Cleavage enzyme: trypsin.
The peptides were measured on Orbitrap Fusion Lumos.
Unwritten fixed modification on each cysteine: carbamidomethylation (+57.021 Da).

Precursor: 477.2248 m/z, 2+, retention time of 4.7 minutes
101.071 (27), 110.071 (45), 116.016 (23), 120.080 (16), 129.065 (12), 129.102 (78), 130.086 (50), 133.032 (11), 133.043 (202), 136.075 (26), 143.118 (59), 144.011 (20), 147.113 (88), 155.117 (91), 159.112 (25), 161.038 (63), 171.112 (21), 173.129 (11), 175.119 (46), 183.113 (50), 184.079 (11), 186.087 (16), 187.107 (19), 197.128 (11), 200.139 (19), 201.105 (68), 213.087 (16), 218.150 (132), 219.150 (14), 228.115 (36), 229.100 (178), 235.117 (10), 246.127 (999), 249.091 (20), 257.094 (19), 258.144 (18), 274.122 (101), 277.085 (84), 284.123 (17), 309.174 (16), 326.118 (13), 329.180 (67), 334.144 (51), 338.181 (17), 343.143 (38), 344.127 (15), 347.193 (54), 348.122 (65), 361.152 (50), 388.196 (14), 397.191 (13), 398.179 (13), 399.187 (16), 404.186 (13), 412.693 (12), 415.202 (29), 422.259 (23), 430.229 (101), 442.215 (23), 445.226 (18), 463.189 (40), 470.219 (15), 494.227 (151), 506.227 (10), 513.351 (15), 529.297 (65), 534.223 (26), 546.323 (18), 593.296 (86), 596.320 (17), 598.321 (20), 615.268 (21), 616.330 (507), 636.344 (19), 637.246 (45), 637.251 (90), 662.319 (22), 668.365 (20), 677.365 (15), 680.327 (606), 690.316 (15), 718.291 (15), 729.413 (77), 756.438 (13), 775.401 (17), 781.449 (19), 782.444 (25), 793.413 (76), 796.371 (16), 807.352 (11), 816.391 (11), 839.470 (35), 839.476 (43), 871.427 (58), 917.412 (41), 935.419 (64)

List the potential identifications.
  CLSVM[Oxidation]EAK | 0.99

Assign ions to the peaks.
129.102 y1-H2O
130.086 y1-NH3
133.043 a1
147.113 y1
159.112 int. SV-CO
187.107 int. SV
200.139 y2-H2O
218.150 y2
246.127 a2
249.091 int. M[Oxidation]E-CO
274.122 b2
277.085 int. M[Oxidation]E
329.180 y3-H2O
334.144 int. SVM[Oxidation]
343.143 b3-H2O
347.193 y3
348.122 int. M[Oxidation]EA
361.152 b3
430.229 y4-CH4SO
442.215 b4-H2O
445.226 prec-CH4SO(2+)
463.189 int. SVM[Oxidation]E
494.227 y4
529.297 y5-CH4SO
593.296 y5
616.330 y6-CH4SO
662.319 y6-H2O
680.327 y6
718.291 b6-H2O
729.413 y7-CH4SO
775.401 y7-H2O
793.413 y7